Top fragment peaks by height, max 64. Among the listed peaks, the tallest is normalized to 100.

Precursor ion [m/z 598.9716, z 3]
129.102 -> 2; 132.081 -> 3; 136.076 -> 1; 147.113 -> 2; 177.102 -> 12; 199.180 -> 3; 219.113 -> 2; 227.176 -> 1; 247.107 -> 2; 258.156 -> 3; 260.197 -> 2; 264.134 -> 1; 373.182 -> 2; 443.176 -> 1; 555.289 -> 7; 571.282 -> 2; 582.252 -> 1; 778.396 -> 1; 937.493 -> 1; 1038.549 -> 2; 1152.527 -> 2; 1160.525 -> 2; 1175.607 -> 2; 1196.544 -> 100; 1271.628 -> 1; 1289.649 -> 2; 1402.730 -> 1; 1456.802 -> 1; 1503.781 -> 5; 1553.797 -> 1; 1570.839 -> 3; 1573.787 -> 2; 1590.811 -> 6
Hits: unidentified
Neutral mass: 1793.893 Da

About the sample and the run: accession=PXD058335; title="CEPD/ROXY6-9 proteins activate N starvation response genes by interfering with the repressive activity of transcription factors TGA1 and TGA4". Organism(s): Arabidopsis thaliana. The protease here was trypsin. The spectra were recorded on Q Exactive HF. The peak lists were processed by MaxQuant, which moves fragments of known charge to their 1+ m/z.